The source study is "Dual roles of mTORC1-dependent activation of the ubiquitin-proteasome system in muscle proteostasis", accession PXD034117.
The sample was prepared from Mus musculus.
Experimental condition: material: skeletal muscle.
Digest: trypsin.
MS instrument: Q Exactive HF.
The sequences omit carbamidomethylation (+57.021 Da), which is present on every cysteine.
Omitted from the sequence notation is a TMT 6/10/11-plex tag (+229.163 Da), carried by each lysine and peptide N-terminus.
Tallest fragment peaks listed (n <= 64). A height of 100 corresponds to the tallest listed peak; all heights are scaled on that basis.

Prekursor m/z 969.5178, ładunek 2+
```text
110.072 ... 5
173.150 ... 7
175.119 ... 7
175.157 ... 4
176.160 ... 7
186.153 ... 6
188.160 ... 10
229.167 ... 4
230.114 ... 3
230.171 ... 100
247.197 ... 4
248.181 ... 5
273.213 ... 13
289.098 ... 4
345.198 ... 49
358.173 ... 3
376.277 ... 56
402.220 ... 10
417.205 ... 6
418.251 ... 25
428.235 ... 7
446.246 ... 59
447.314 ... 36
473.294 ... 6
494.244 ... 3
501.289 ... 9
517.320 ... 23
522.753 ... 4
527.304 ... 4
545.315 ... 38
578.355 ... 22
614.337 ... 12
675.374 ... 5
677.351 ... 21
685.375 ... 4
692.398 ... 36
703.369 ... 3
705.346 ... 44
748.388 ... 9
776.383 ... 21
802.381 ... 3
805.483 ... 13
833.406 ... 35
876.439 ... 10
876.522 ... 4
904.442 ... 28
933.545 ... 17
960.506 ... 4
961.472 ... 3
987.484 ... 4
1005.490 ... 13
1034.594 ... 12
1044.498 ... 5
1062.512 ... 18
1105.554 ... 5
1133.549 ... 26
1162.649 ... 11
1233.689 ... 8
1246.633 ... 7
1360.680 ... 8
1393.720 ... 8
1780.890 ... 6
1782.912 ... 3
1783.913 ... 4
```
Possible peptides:
1) DTVCAGATGAINMAK, 99%
Chemical formula: C75[13C]8H142N20[15N]2O26S2 | Monoisotopic mass: 1937.0116 Da | Mass error: +4.9 ppm | Intensity explained: 83% | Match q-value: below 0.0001 | Source protein: Perilipin-4 (Plin4, O88492) | Organism: Mus musculus | Measured neutral mass: 1937.021 Da
Annotated peaks:
m/z 376.277: y1+
m/z 447.314: y2+
m/z 578.355: y3+
m/z 692.398: y4+
m/z 805.483: y5+
m/z 876.522: y6+
m/z 933.545: y7+
m/z 1034.594: y8+
m/z 1162.649: y10+
m/z 1233.689: y11+
m/z 1393.720: y12+
m/z 345.198: b1+
m/z 446.246: b2+
m/z 545.315: b3+
m/z 705.346: b4+
m/z 776.383: b5+
m/z 833.406: b6+
m/z 904.442: b7+
m/z 1005.490: b8+
m/z 1062.512: b9+
m/z 1133.549: b10+
m/z 1246.633: b11+
m/z 1360.680: b12+
m/z 675.374: y4-NH3+
m/z 428.235: b2-H2O+
m/z 527.304: b3-H2O+
m/z 987.484: b8-H2O+
m/z 1044.498: b9-H2O+
m/z 418.251: a2+
m/z 517.320: a3+
m/z 677.351: a4+
m/z 748.388: a5+
m/z 1105.554: a10+
m/z 960.506: parent-H2O++
m/z 230.114: GAT internal
m/z 289.098: CAG internal
m/z 230.171: cleaved tag